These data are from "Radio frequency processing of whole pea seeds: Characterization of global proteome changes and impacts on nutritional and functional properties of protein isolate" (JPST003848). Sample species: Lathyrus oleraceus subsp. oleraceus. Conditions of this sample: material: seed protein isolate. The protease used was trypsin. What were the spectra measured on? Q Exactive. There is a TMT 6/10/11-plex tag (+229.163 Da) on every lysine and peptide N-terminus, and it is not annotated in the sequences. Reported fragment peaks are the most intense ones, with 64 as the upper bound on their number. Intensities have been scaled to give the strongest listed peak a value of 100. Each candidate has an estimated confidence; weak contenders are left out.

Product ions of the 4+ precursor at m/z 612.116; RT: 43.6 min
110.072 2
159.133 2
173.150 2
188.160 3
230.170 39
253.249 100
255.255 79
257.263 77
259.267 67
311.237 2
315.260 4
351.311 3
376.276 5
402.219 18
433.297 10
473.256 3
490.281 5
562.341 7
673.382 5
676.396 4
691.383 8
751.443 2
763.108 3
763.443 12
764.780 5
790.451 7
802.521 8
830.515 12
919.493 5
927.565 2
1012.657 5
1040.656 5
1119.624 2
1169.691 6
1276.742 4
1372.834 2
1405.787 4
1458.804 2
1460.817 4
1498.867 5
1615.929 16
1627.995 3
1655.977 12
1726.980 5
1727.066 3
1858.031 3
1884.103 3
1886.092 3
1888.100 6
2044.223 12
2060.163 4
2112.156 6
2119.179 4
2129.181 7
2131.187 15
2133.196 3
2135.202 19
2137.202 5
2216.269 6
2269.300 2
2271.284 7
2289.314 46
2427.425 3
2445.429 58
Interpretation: GDAKPIEKEVEEGK
Estimated probability: 99%
Monoisotopic mass: 2444.4298 Da
Matched intensity: 30%
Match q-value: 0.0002
Observed mass: 2444.435 Da
Order taken from the database: G1-D2
Explained peaks:
110.072 2 none
159.133 2 none
173.150 2 none
188.160 3 none
230.170 39 intact tag
253.249 100 none
255.255 79 none
257.263 77 none
259.267 67 none
311.237 2 none
315.260 4 none
351.311 3 none
376.276 5 y1
402.219 18 b2
433.297 10 y2
473.256 3 b3
490.281 5 none
562.341 7 y3
673.382 5 none
676.396 4 none
691.383 8 y4
751.443 2 none
763.108 3 none
763.443 12 none
764.780 5 none
790.451 7 y5
802.521 8 a4
830.515 12 b4
919.493 5 y6
927.565 2 b5
1012.657 5 a6
1040.656 5 b6
1119.624 2 none
1169.691 6 b7
1276.742 4 y7
1372.834 2 none
1405.787 4 y8
1458.804 2 none
1460.817 4 none
1498.867 5 none
1615.929 16 y10
1627.995 3 none
1655.977 12 none
1726.980 5 none
1727.066 3 none
1858.031 3 none
1884.103 3 b11
1886.092 3 none
1888.100 6 none
2044.223 12 y12
2060.163 4 none
2112.156 6 none
2119.179 4 none
2129.181 7 none
2131.187 15 none
2133.196 3 none
2135.202 19 none
2137.202 5 none
2216.269 6 none
2269.300 2 none
2271.284 7 none
2289.314 46 none
2427.425 3 none
2445.429 58 p